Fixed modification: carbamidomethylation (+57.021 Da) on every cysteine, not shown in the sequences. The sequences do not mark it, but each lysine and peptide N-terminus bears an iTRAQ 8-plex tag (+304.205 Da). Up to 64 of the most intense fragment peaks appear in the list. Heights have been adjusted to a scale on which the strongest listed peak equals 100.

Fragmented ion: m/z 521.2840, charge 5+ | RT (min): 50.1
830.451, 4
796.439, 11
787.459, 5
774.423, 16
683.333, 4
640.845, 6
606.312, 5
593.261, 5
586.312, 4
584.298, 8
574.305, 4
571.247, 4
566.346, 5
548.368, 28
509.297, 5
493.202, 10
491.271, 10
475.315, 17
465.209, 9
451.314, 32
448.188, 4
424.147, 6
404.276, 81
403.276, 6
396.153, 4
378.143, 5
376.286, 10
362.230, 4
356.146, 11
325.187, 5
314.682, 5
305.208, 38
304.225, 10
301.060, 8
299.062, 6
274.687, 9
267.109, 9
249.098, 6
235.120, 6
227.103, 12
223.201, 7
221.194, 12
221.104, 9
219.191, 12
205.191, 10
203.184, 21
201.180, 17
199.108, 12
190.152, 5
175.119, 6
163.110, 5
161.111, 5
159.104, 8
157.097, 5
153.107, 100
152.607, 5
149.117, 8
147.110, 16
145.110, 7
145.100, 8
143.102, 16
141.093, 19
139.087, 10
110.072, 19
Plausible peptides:
- VAPEEHPTLLTEAPLNPK + a calcium ion in place of two protons (+37.947 Da) (site open) (possible, 40%)
Precursor neutral mass: 2601.384 Da
Assigned peaks: y1 +K (451.314) | y2 +P (548.368) | y2^2 (274.687) | y8^2 (606.312) | b1 +V (404.276) | b2 +A (475.315) | b5 +PEE (830.451) | b8-18^2 (574.305) | a1 (376.286) | internal-PLN (325.187) | internal-PEE (356.146) | internal-EHPT (465.209) | internal-PEEH (493.202) | imm. H (110.072) | cleaved tag (305.208)

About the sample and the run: The origin of the sample is Sus scrofa domesticus. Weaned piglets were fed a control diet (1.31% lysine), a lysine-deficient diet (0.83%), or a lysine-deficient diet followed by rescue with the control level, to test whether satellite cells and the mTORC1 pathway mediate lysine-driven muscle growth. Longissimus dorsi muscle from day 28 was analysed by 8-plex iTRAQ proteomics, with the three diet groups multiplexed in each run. Conditions of this sample: run type: fraction series; strain: Duroc x Landrace x Large White crossbred; material: longissimus dorsi skeletal muscle; multiplexed diets: control (1.31% lysine), lysine deficiency (0.83% lysine), lysine rescue, pooled reference; fraction: 12. Proteolysis was carried out with trypsin. The instrument in this experiment was Orbitrap Fusion; ions were fragmented by HCD.